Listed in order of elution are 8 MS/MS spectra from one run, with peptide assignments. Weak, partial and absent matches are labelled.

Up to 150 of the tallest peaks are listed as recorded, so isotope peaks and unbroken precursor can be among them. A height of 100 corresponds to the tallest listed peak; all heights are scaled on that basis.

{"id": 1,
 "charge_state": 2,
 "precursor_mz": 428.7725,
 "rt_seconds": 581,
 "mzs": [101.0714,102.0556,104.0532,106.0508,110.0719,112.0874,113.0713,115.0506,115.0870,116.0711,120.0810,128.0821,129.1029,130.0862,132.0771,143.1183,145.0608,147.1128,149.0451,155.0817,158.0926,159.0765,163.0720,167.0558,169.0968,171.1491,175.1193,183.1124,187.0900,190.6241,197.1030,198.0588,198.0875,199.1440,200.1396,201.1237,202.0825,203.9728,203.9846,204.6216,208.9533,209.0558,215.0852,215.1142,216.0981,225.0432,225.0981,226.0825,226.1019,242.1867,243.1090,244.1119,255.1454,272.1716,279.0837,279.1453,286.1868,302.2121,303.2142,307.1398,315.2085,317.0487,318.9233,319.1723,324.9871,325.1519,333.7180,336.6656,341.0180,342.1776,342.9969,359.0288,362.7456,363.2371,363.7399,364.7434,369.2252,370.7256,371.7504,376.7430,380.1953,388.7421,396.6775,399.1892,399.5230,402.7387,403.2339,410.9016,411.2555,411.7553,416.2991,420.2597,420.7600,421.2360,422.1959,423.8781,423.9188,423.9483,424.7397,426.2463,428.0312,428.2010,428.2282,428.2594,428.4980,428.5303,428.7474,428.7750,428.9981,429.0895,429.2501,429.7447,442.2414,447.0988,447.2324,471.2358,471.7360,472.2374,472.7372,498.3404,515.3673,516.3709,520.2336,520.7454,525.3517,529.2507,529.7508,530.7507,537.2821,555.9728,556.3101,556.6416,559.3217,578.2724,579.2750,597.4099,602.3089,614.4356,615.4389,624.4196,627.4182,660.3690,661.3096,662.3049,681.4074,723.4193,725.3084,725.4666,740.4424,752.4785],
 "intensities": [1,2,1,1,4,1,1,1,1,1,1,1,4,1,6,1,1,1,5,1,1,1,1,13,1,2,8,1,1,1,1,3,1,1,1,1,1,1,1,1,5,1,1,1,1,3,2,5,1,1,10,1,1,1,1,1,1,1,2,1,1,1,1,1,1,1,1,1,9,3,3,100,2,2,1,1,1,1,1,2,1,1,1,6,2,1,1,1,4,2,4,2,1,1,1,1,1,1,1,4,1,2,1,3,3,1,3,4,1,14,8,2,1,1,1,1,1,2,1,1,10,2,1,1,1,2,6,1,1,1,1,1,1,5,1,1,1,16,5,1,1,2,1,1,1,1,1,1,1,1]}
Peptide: NQVVLKR
Chance of being right: 98%
Chemical formula: C37H69N13O10
Matched intensity: 22%
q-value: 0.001
What each peak is: 175.1193 y1 | 303.2142 y2 | 416.2991 y3 | 515.3673 y4 | 614.4356 y5 | 371.7504 y6++ | 243.1090 b2 | 342.1776 b3 | 158.0926 y1-NH3 | 286.1868 y2-NH3 | 498.3404 y4-NH3 | 597.4099 y5-NH3 | 725.4666 y6-NH3 | 363.2371 y6-NH3++ | 225.0981 b2-H2O | 226.0825 b2-NH3 | 325.1519 b3-NH3 | 215.1142 a2 | 420.2597 precursor-NH3++ | 428.7750 precursor++ | 101.0714 immonium Q | 112.0874 immonium R-NH3 | 226.1019 b2-H2O isotope | 244.1119 b2 isotope | 363.7399 y6-NH3++ isotope | 420.7600 precursor-NH3++ isotope | 516.3709 y4 isotope | 615.4389 y5 isotope

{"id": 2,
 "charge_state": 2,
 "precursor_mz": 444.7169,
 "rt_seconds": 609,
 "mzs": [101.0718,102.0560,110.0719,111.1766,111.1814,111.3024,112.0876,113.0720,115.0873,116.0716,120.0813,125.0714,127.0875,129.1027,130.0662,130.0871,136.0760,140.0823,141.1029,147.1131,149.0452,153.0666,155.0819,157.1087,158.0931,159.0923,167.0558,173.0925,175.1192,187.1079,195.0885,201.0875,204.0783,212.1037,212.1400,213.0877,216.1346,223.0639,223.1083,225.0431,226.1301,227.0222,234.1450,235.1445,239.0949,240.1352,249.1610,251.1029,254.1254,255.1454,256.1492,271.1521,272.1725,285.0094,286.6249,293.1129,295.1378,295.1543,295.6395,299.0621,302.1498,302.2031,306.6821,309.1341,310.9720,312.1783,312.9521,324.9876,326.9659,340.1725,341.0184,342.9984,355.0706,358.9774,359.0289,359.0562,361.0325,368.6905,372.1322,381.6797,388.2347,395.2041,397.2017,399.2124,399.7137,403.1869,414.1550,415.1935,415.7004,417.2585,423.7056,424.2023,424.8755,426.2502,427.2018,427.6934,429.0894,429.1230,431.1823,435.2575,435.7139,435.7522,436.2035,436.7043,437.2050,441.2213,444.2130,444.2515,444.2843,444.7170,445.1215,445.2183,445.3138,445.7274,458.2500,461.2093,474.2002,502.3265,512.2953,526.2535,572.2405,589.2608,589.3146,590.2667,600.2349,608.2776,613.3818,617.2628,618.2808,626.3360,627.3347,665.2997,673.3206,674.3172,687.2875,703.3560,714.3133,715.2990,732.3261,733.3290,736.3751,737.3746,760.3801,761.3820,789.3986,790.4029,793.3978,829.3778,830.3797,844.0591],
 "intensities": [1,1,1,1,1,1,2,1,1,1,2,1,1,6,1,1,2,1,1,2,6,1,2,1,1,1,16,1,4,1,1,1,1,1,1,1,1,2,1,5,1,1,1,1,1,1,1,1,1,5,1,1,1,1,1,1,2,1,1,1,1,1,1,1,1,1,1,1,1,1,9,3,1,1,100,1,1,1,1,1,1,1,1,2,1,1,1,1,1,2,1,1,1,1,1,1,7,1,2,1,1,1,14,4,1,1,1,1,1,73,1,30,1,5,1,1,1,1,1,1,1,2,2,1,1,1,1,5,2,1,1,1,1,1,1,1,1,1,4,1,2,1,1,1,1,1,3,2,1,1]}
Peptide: RGGC(+57.02)WPR
Chance of being right: 90%
Chemical formula: C37H57N15O9S
Matched intensity: 40%
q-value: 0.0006
What each peak is: 175.1192 y1 | 272.1725 y2 | 458.2500 y3 | 618.2808 y4 | 732.3261 y6 | 271.1521 b3 | 431.1823 b4 | 617.2628 b5 | 309.1341 b5++ | 714.3133 b6 | 157.1087 y1-H2O | 158.0931 y1-NH3 | 255.1454 y2-NH3 | 441.2213 y3-NH3 | 715.2990 y6-NH3 | 254.1254 b3-NH3 | 414.1550 b4-NH3 | 600.2349 b5-NH3 | 403.1869 a4 | 435.7139 precursor-H2O++ | 436.2035 precursor-NH3++ | 444.7170 precursor++ | 112.0876 immonium R-NH3 | 159.0923 immonium W | 256.1492 y2-NH3 isotope | 436.7043 precursor-NH3++ isotope | 437.2050 precursor-NH3++ 2nd isotope | 445.2183 precursor++ isotope | 733.3290 y6 isotope

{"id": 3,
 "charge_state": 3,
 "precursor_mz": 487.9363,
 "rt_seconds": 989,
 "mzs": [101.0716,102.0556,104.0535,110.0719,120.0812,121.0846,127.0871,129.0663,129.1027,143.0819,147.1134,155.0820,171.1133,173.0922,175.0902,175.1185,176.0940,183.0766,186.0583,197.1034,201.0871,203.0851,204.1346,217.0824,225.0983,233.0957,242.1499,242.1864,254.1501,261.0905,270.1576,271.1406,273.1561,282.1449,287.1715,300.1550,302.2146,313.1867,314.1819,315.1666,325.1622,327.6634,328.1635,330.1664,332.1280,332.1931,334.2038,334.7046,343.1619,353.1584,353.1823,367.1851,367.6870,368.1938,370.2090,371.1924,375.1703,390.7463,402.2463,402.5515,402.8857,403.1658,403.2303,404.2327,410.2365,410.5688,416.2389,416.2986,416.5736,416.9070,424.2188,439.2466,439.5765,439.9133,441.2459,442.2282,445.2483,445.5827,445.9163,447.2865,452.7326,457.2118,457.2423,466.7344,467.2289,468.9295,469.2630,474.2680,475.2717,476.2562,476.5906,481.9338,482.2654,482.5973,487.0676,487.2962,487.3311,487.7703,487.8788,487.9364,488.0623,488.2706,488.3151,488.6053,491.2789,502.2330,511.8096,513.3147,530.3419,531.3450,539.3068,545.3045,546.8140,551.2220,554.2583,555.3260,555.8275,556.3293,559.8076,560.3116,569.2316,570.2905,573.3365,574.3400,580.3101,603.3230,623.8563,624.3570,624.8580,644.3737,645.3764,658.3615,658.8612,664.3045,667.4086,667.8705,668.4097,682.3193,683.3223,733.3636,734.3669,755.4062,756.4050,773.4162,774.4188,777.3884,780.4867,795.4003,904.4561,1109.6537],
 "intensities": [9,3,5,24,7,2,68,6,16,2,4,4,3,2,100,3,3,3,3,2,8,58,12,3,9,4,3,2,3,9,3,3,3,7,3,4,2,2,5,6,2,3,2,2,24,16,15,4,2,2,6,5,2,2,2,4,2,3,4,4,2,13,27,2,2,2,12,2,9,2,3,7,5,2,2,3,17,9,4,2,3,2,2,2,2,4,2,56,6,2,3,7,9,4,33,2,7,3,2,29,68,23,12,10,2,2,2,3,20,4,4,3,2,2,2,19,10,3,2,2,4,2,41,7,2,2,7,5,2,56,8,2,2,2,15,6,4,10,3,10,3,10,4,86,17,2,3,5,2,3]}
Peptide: GASHSELIHNLRK
Chance of being right: 99%
Chemical formula: C62H104N22O19
Matched intensity: 27%
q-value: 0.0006
What each peak is: 147.1134 y1 | 416.2986 y3 | 530.3419 y4 | 667.4086 y5 | 334.2038 y5++ | 780.4867 y6 | 390.7463 y6++ | 447.2865 y7++ | 511.8096 y8++ | 1109.6537 y9 | 555.3260 y9++ | 623.8563 y10++ | 416.2389 y10+++ | 445.2483 y11+++ | 468.9295 y12+++ | 129.0663 b2 | 353.1584 b4 | 569.2316 b6 | 682.3193 b7 | 795.4003 b8 | 466.7344 b9++ | 129.1027 y1-H2O | 513.3147 y4-NH3 | 546.8140 y9-NH3++ | 658.8612 y11-NH3++ | 551.2220 b6-H2O | 664.3045 b7-H2O | 777.3884 b8-H2O | 101.0716 a2 | 325.1622 a4 | 481.9338 precursor-H2O+++ | 482.2654 precursor-NH3+++ | 487.9364 precursor+++ | 102.0556 immonium E | 110.0719 immonium H | 334.7046 y5++ isotope | 416.5736 y10+++ isotope | 416.9070 y10+++ 2nd isotope | 445.5827 y11+++ isotope | 445.9163 y11+++ 2nd isotope | 469.2630 y12+++ isotope | 482.5973 precursor-NH3+++ isotope | 488.2706 precursor+++ isotope | 488.6053 precursor+++ 2nd isotope | 531.3450 y4 isotope | 555.8275 y9++ isotope | 556.3293 y9++ 2nd isotope | 624.3570 y10++ isotope | 624.8580 y10++ 2nd isotope | 668.4097 y5 isotope | 683.3223 b7 isotope

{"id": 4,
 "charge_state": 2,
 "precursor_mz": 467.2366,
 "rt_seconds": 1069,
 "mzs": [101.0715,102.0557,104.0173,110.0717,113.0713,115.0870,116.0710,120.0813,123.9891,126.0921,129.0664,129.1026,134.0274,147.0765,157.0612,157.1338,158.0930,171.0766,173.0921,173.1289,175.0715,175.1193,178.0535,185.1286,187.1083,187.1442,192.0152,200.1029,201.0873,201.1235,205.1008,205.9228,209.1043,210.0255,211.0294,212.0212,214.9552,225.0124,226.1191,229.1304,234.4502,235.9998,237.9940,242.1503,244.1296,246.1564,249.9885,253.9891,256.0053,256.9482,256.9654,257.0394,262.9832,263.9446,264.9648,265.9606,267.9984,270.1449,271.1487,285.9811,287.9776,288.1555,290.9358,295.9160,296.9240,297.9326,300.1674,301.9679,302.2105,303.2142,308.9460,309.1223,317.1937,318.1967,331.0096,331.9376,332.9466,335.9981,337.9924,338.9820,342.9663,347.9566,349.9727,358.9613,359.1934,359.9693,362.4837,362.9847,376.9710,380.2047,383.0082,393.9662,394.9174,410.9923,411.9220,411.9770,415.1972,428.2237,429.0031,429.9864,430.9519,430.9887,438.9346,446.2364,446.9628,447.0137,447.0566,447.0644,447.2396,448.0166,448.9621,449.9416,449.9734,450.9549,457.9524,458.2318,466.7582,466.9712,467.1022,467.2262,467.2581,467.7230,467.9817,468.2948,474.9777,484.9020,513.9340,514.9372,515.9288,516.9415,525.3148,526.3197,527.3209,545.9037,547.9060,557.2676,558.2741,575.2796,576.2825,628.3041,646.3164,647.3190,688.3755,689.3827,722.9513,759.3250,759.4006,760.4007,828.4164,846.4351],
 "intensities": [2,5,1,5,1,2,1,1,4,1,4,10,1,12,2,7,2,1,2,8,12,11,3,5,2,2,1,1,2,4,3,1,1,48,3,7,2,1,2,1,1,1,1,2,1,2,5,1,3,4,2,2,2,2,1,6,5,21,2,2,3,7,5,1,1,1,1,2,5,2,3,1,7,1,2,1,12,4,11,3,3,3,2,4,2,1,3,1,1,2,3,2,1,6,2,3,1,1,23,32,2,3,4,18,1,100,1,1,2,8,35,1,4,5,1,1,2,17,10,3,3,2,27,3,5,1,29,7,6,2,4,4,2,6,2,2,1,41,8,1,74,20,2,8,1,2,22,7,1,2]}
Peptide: SSLAEEAAR
Chance of being right: 99%
Chemical formula: C37H64N12O16
Matched intensity: 31%
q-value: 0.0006
What each peak is: 175.1193 y1 | 246.1564 y2 | 317.1937 y3 | 446.2364 y4 | 575.2796 y5 | 646.3164 y6 | 759.4006 y7 | 380.2047 y7++ | 846.4351 y8 | 175.0715 b2 | 288.1555 b3 | 359.1934 b4 | 158.0930 y1-NH3 | 229.1304 y2-NH3 | 300.1674 y3-NH3 | 428.2237 y4-H2O | 557.2676 y5-H2O | 628.3041 y6-H2O | 828.4164 y8-H2O | 157.0612 b2-H2O | 270.1449 b3-H2O | 147.0765 a2 | 458.2318 precursor-H2O++ | 102.0557 immonium E | 271.1487 b3-H2O isotope | 318.1967 y3 isotope | 576.2825 y5 isotope | 647.3190 y6 isotope | 760.4007 y7 isotope

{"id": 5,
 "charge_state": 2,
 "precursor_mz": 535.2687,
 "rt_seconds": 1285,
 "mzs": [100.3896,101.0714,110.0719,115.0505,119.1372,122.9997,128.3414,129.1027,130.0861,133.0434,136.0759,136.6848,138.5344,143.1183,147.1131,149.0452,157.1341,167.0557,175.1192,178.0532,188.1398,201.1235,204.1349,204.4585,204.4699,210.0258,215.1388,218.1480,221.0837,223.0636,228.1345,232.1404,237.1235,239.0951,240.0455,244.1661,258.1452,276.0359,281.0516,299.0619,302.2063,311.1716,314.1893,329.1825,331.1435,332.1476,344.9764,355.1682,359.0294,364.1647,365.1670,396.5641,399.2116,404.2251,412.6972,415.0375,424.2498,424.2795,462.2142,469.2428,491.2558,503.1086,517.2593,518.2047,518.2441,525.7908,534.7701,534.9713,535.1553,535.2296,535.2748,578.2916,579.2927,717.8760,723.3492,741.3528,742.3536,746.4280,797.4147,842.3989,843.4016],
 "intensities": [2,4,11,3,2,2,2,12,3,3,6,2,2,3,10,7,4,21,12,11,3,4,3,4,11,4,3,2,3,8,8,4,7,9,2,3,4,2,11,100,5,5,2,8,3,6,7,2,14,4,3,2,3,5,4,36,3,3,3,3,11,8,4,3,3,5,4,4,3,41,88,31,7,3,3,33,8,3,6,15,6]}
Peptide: GGLTYSSTAGR
Chance of being right: 99%
Chemical formula: C44H72N14O17
Matched intensity: 24%
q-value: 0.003
What each peak is: 175.1192 y1 | 232.1404 y2 | 404.2251 y4 | 491.2558 y5 | 578.2916 y6 | 741.3528 y7 | 842.3989 y8 | 115.0505 b2 | 228.1345 b3 | 329.1825 b4 | 723.3492 y7-H2O | 412.6972 y8-H2O++ | 469.2428 y9-H2O++ | 311.1716 b4-H2O | 136.0759 immonium Y | 579.2927 y6 isotope | 742.3536 y7 isotope | 843.4016 y8 isotope

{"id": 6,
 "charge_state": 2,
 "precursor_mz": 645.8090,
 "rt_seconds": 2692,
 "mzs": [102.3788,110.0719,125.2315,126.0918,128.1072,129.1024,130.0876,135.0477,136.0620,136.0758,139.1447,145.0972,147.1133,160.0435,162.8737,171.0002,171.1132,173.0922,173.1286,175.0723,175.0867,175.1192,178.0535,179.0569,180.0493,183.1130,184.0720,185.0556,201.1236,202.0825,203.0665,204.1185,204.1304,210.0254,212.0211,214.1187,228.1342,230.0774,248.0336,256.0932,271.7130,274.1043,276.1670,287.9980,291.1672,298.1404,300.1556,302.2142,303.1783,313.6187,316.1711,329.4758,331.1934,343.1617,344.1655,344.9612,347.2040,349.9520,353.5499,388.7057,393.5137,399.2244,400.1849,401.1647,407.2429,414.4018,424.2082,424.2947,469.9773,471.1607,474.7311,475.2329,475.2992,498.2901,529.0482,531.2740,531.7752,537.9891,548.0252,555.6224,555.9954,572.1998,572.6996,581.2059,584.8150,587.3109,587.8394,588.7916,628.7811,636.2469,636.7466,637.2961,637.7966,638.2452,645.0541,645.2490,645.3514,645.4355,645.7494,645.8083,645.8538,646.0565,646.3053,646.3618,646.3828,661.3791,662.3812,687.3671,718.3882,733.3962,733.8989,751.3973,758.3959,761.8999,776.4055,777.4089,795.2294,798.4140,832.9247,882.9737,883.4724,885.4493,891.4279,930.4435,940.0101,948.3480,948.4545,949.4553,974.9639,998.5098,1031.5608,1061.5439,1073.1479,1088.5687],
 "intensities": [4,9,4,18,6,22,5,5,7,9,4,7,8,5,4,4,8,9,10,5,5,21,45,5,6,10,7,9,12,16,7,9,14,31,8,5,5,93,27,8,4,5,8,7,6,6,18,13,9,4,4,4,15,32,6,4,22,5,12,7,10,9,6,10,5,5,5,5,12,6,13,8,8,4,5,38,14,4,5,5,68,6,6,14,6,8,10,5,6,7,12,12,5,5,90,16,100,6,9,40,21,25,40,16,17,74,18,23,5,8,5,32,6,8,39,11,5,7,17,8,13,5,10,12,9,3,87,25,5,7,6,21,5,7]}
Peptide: NDIGDDWKATR
Chance of being right: 99%
Chemical formula: C54H83N17O20
Matched intensity: 40%
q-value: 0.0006
What each peak is: 175.1192 y1 | 276.1670 y2 | 347.2040 y3 | 475.2992 y4 | 661.3791 y5 | 331.1934 y5++ | 776.4055 y6 | 388.7057 y6++ | 891.4279 y7 | 948.4545 y8 | 474.7311 y8++ | 1061.5439 y9 | 531.2740 y9++ | 588.7916 y10++ | 230.0774 b2 | 343.1617 b3 | 400.1849 b4 | 758.3959 y6-H2O | 930.4435 y8-H2O | 202.0825 a2 | 637.2961 precursor-NH3++ | 645.8083 precursor++ | 145.0972 internal-AT-CO | 171.1132 internal-IG | 173.0922 internal-AT | 401.1647 internal-DIGD | 344.1655 b3 isotope | 475.2329 y8++ isotope | 531.7752 y9++ isotope | 637.7966 precursor-NH3++ isotope | 646.3053 precursor++ isotope | 662.3812 y5 isotope | 777.4089 y6 isotope | 949.4553 y8 isotope

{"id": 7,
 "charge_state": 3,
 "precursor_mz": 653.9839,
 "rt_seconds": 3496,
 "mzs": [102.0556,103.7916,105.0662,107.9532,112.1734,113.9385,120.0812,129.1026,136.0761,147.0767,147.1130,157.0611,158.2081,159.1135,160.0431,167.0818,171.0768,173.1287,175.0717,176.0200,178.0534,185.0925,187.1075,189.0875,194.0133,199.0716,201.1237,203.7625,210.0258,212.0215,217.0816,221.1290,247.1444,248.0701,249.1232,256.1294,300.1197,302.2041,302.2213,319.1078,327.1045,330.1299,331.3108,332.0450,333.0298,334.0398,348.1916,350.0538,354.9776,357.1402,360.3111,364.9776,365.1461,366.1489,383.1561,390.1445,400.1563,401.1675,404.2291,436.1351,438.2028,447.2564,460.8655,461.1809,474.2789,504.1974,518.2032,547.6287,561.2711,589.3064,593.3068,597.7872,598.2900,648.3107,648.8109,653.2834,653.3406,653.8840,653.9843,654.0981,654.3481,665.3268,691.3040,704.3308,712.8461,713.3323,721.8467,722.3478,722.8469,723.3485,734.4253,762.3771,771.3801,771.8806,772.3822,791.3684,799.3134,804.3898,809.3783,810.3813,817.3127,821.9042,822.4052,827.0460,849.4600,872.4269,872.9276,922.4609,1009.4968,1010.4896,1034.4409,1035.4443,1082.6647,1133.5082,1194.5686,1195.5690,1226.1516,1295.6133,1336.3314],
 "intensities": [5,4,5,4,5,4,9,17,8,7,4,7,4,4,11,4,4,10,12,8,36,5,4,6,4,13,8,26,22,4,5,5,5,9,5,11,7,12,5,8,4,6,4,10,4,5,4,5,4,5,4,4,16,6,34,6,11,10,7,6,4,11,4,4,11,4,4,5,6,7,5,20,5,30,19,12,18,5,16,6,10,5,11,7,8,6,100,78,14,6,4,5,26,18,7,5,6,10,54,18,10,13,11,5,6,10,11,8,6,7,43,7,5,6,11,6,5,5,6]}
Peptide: ESTTVFTGQC(+57.02)FIDRNGK
Chance of being right: 90%
Chemical formula: C83H130N24O29S
Matched intensity: 41%
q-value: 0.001
What each peak is: 147.1130 y1 | 474.2789 y4 | 589.3064 y5 | 849.4600 y7 | 1009.4968 y8 | 1194.5686 y10 | 597.7872 y10++ | 1295.6133 y11 | 648.3107 y11++ | 721.8467 y12++ | 771.3801 y13++ | 821.9042 y14++ | 872.4269 y15++ | 217.0816 b2 | 129.1026 y1-H2O | 187.1075 y2-NH3 | 712.8461 y12-H2O++ | 713.3323 y12-NH3++ | 762.3771 y13-H2O++ | 199.0716 b2-H2O | 300.1197 b3-H2O | 401.1675 b4-H2O | 102.0556 a1 | 189.0875 a2 | 348.1916 internal-TVF | 120.0812 immonium F | 598.2900 y10++ isotope | 648.8109 y11++ isotope | 722.3478 y12++ isotope | 722.8469 y12++ 2nd isotope | 723.3485 y12++ 3rd isotope | 771.8806 y13++ isotope | 772.3822 y13++ 2nd isotope | 822.4052 y14++ isotope | 872.9276 y15++ isotope | 1195.5690 y10 isotope

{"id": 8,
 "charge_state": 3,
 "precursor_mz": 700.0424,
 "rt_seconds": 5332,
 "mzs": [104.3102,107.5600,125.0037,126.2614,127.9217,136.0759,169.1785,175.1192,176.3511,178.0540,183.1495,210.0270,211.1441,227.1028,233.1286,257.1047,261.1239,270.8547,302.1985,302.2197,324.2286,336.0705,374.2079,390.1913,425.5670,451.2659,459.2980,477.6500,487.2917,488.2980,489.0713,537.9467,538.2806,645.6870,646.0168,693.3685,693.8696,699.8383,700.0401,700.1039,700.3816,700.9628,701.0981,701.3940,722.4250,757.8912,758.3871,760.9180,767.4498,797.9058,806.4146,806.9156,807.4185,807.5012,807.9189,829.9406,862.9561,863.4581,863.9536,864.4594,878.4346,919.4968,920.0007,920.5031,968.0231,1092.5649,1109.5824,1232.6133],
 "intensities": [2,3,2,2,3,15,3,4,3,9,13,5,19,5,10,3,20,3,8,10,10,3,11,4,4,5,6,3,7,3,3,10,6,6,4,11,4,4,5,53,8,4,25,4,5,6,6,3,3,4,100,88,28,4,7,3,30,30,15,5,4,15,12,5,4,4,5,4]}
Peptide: YPILPEYLQC(+57.02)VK(+14.02)ELYR
Chance of being right: 65%
Runners-up: YPILPEYLQC(+57.02)VKE(+14.02)LYR [25%]
The peaks do not settle the modification site.
What each peak is for the leading candidate: 175.1192 y1 | 451.2659 y3 | 722.4250 y5 | 1109.5824 y8 | 693.3685 y10++ | 757.8912 y11++ | 806.4146 y12++ | 862.9561 y13++ | 919.4968 y14++ | 968.0231 y15++ | 645.6870 y15+++ | 261.1239 b2 | 374.2079 b3 | 487.2917 b4 | 1092.5649 y8-NH3 | 797.9058 y12-NH3++ | 233.1286 a2 | 459.2980 a4 | 700.0401 precursor+++ | 183.1495 internal-PI-CO | 211.1441 internal-PI | 227.1028 internal-PE | 324.2286 internal-PIL | 136.0759 immonium Y | 488.2980 b4 isotope | 646.0168 y15+++ isotope | 693.8696 y10++ isotope | 758.3871 y11++ isotope | 806.9156 y12++ isotope | 807.4185 y12++ 2nd isotope | 807.9189 y12++ 3rd isotope | 863.4581 y13++ isotope | 863.9536 y13++ 2nd isotope | 864.4594 y13++ 3rd isotope | 920.0007 y14++ isotope | 920.5031 y14++ 2nd isotope

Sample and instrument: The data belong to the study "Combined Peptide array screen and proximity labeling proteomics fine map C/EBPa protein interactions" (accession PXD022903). Sample source (organism): Homo sapiens. The sample: strain: NB4; material: cells; genotype: BirA* ligase only (control); extract: neutravidin pulldown of biotinylated proteins; method: BioID, label-free DDA, Q Exactive HF-X. The digesting enzyme was trypsin. Fragmented using HCD.